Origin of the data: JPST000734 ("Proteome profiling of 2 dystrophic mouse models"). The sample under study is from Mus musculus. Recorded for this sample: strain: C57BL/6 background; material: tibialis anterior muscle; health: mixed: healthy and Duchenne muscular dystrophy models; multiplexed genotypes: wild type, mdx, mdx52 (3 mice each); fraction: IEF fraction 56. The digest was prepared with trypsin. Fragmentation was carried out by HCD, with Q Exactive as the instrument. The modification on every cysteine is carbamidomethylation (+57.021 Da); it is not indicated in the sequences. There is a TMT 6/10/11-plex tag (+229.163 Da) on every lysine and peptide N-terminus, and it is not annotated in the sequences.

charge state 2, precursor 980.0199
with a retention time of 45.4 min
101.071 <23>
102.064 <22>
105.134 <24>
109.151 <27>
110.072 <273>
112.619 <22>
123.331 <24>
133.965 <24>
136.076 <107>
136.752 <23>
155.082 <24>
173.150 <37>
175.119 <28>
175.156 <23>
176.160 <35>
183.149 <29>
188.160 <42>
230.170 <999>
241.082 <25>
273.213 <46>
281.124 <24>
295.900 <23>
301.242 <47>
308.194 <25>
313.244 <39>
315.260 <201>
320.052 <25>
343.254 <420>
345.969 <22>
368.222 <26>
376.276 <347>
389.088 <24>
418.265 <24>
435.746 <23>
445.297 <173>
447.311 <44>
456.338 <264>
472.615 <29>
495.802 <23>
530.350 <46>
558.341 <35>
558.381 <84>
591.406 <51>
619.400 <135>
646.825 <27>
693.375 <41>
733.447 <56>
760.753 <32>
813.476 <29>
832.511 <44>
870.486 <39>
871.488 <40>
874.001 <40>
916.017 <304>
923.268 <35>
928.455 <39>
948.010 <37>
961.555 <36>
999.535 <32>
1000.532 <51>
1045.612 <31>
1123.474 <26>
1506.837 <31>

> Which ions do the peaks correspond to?
y1 +K at 376.276; y2 +A at 447.311; b1 +L at 343.254; b2 +L at 456.338; b3 +Y at 619.400; b4 +N at 733.447; b5 +V at 832.511; b6 +E at 961.555; y3-CH4SO at 530.350; a1 at 315.260; a3 at 591.406; immonium Q at 101.071; immonium Y at 136.076; cleaved tag at 230.170

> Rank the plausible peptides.
* LLYNVEM(+15.99)EQM(+15.99)AK - 99%